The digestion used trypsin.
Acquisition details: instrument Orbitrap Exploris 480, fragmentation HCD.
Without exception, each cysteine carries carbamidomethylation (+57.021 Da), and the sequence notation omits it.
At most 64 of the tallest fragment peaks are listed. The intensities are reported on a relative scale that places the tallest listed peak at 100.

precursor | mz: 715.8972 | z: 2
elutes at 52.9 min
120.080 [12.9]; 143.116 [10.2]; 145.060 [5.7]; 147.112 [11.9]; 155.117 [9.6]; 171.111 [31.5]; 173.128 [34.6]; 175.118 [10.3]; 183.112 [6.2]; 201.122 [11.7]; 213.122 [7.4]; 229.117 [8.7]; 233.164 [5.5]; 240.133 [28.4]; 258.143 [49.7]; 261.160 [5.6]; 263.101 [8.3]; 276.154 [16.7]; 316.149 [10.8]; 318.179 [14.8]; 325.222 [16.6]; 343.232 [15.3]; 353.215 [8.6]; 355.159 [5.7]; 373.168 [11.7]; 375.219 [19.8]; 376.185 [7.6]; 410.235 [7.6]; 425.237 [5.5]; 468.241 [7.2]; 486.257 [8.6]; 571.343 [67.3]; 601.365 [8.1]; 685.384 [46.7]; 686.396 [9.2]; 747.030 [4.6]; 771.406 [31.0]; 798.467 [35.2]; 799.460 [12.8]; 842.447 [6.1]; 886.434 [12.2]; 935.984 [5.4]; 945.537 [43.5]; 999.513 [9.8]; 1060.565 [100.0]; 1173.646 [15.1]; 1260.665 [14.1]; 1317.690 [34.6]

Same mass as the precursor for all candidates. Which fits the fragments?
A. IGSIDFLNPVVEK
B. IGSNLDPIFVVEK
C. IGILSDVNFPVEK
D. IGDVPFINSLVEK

Best fit: A
Per candidate, the matched b and y ions number 14 for A, 8 for B, 6 for C and 6 for D.

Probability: 0.99
Annotation:
ion	m/z
imm(F)	120.08
a2	143.12
int(GS)	145.06
y1	147.11
b2	171.11
int(SI-CO)	173.13
int(SI-H2O)	183.11
int(SI)	201.12
int(ID)	229.12
int(FL-CO)	233.16
b3-H2O	240.13
b3	258.14
int(FL)	261.16
int(DF)	263.10
y2	276.15
int(SID)	316.15
b4-H2O	353.22
int(GSID)	373.17
y3	375.22
int(IDF)	376.19
int(NPVV)	410.24
int(PVVE)	425.24
b5-H2O	468.24
b5	486.26
y5	571.34
y6	685.38
y7	798.47
b8-H2O	842.45
y8	945.54
y9	1060.57
y10	1173.65
y11	1260.67
y12	1317.69